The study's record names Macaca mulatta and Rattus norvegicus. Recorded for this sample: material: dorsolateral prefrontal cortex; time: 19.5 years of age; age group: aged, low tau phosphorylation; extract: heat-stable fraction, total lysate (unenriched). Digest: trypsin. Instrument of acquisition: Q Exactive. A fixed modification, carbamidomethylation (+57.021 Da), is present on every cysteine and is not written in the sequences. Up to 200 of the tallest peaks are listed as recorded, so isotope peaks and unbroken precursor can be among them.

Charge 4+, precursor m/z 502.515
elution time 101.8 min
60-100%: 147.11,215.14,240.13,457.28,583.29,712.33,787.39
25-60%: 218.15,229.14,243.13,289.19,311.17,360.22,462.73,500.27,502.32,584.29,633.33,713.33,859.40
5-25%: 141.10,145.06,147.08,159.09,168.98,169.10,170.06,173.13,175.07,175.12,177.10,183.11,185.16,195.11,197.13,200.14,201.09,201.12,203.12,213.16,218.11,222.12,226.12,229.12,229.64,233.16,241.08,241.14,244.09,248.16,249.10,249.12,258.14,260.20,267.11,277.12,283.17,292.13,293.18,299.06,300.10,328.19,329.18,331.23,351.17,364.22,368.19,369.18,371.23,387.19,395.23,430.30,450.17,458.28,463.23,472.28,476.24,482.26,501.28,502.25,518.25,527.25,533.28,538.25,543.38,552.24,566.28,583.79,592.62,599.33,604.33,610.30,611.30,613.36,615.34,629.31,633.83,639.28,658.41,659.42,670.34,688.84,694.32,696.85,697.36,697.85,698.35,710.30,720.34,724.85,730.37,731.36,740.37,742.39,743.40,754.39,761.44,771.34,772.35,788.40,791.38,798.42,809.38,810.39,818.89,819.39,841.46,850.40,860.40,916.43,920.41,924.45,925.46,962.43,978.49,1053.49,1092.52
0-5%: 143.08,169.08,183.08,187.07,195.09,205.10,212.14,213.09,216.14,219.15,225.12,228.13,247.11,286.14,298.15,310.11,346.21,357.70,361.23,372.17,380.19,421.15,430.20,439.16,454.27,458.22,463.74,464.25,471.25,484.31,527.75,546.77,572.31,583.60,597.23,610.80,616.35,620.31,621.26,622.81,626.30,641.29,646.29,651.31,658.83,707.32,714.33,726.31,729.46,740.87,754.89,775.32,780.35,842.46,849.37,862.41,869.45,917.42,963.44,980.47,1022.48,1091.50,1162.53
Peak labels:
  147.11 y1 +K
  218.15 y2 +A
  289.19 y3 +A
  360.22 y4 +A
  457.28 y5 +P
  229.14 y5²⁺
  615.34 y7 +SA
  730.37 y8 +D
  787.39 y9 +G
  924.45 y10 +H
  462.73 y10²⁺
  1053.49 y11 +E
  527.25 y11²⁺
  633.33 y13²⁺ +VL
  697.85 y14²⁺ +E
  754.39 y15²⁺ +I
  243.13 b2 +LE
  371.23 b3 +K
  500.27 b4 +E
  613.36 b5 +I
  742.39 b6 +E
  841.46 b7 +V
  696.85 b12²⁺
  740.37 b13²⁺ +S
  200.14 y2-H2O
  201.12 y2-NH3
  518.25 y11-H2O²⁺
  688.84 y14-H2O²⁺
  810.39 y16-NH3²⁺
  225.12 b2-H2O
  482.26 b4-H2O
  731.36 b13-H2O²⁺
  215.14 a2
  472.28 a4
  141.10 int. AP-CO
  143.08 int. AA
  169.10 int. AP
  185.16 int. VL-CO
  195.09 int. HG
  213.16 int. VL
  229.12 int. EV
  240.13 int. APA
  249.10 int. EH-H2O
  258.14 int. EK
  267.11 int. EH
  310.11 int. HGD
  311.17 int. APAA
  369.18 int. EKE-H2O
  380.19 int. LEH
  387.19 int. EKE
  439.16 int. EHGD
  216.14 a2 iso1
  219.15 y2 iso1
  229.64 y5²⁺ iso1
  241.14 int. APA iso1
  361.23 y4 iso1
  458.28 y5 iso1
  463.23 y10²⁺ iso1
  463.74 y10²⁺ iso2
  501.28 b4 iso1
  527.75 y11²⁺ iso1
  616.35 y7 iso1
  633.83 y13²⁺ iso1
  697.36 b12²⁺ iso1
  698.35 y14²⁺ iso1
  740.87 b13²⁺ iso1
  743.40 b6 iso1
  754.89 y15²⁺ iso1
  788.40 y9 iso1
  842.46 b7 iso1
  925.46 y10 iso1
Peptide: LEKEIEVLEHGDSAPAAAK (high, 99%)
Calculated mass: 2006.0320 Da
Share of listed intensity explained: 52%
Bond coverage: 17 of 18
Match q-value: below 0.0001
From protein: Paralemmin-1 (PALM, A0A1D5Q535)
Residues: 244-262
Stretches of unproven order: L1-E2
Likely also present: IEEGMDQINKDMKEAEK (4+), giving b3 372.17, y4 476.24, y5 604.33, y7 850.40, y8 978.49